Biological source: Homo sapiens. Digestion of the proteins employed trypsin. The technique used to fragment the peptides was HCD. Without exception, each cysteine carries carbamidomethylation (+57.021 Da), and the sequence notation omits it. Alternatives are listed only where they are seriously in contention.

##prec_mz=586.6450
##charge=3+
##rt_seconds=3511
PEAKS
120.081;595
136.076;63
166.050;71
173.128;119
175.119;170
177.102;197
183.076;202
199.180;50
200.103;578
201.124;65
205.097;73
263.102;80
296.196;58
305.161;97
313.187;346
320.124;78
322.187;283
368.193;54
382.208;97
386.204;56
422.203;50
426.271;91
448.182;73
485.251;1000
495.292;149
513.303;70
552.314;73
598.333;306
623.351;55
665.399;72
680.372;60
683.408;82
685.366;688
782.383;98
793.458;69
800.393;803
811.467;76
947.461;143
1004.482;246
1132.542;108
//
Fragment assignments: 485.251 -> y3+, 800.393 -> y6+, 685.366 -> y5+, 120.081 -> imm(F), 200.103 -> b2+, 313.187 -> b3+, 598.333 -> y4+, 322.187 -> y2+, 1004.482 -> y8+, 183.076 -> b2-NH3+, 177.102 -> int(GF-CO), 175.119 -> y1+, 495.292 -> b5-H2O+, 947.461 -> y7+, 173.128 -> int(LS-CO), 1132.542 -> y10+, 782.383 -> y6-H2O+, 305.161 -> y2-NH3+, 426.271 -> b4+, 683.408 -> b7+, 263.102 -> int(FD), 320.124 -> int(GFD), 811.467 -> b9+, 205.097 -> int(GF), 665.399 -> b7-H2O+, 513.303 -> b5+, 793.458 -> b9-H2O+, 201.124 -> int(LS), 136.076 -> imm(Y)
Hits:
1. AQILSLGAGFDSLYFR: confident, 99%
Modifications: none; Formula: C82H124N20O23; Theoretical neutral mass: 1756.9148 Da; Precursor mass error: -0.9 ppm; Backbone bonds with an ion: 14 of 15; Protein's organism: Homo sapiens; Order taken from the database: A1-Q2